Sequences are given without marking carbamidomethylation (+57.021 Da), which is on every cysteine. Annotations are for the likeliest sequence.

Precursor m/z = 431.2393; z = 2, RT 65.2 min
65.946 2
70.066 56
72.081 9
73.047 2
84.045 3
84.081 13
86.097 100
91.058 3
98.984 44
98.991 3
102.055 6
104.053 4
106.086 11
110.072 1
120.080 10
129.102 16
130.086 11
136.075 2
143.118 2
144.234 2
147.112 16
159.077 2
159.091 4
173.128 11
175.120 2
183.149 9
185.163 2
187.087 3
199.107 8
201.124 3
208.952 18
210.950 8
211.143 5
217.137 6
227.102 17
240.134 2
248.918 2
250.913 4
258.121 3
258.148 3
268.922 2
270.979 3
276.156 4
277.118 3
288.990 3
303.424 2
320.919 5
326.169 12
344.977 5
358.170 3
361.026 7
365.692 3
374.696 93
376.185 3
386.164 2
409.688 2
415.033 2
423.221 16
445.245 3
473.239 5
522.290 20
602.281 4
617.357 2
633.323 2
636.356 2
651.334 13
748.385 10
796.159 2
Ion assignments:
y1+ +K: 147.112
y2+ +E: 276.156
y3+ +F: 423.221
y4+ +V: 522.290
y5+ +E: 651.334
y5++: 326.169
y6+ +P: 748.385
y6++: 374.696
b2+ +LP: 211.143
y1-H2O+: 129.102
y1-NH3+: 130.086
y5-H2O+: 633.323
y6-H2O++: 365.692
a2+: 183.149
int PE-CO: 199.107
int PE: 227.102
int FE: 277.118
int EVF: 376.185
int PEVF: 473.239
int PEVFE: 602.281
immonium P: 70.066
immonium V: 72.081
immonium E-H2O: 84.045
immonium K-NH3: 84.081
immonium L/I: 86.097
immonium E: 102.055
immonium F: 120.080
Peptide: LPEVFEK
P(correct): 99%
Mods: none; Monoisotopic mass: 860.4644 Da; Mass error: -0.4 ppm; Cleavages seen: 6 of 6

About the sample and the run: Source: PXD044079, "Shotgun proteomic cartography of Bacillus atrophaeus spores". This one is from Bacillus atrophaeus ATCC 9372. The sample: strain: ATCC 9372; material: spores; extract: SDS-PAGE single band, trypsin digest. The enzyme used for digestion was trypsin. Which instrument? Q Exactive HF.